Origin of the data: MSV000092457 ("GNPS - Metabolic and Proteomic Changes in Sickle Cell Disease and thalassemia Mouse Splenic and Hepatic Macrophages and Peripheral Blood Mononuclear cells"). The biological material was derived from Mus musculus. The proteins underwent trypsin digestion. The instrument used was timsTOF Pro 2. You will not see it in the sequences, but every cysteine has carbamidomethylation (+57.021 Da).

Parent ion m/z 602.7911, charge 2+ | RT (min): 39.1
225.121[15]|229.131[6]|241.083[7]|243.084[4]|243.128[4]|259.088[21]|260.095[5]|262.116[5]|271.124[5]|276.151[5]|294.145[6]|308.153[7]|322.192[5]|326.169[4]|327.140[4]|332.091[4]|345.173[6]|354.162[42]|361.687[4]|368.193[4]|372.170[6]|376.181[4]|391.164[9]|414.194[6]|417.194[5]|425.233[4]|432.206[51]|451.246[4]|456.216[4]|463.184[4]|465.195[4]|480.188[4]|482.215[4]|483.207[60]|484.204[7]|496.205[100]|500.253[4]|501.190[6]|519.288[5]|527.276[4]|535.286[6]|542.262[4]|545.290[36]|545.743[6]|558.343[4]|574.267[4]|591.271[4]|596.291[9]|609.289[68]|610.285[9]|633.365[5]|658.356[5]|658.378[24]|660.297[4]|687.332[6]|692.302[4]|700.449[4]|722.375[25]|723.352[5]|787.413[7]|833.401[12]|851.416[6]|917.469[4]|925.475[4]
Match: [Gln->pyro-Glu]-QLEELLSDM[Oxidation]K
Est. probability: 0.99
PTMs: cyclisation to pyroglutamate on the N-terminus and oxidation on M9; Elemental formula: C51H85N11O20S; Cleavages seen: 6 of 9; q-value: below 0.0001; Observed mass: 1203.568 Da; Residues the ladder does not order: Q1-L2, S7-D8, M9-K10
What each peak is:
b2: 225.121
y2: 294.145
a3: 326.169
y3-CH4SO: 345.173
b3: 354.162
y6^2: 361.687
y3-H2O: 391.164
y4-CH4SO: 432.206
internal-LSDM[Oxidation]: 463.184
b4-H2O: 465.195
y8-NH3^2: 482.215
b4: 483.207
y4: 496.205
y5-CH4SO: 545.290
y5-H2O: 591.271
b5: 596.291
y5: 609.289
y6-CH4SO: 658.378
y6: 722.375
y7-CH4SO: 787.413
y7-H2O: 833.401
y7: 851.416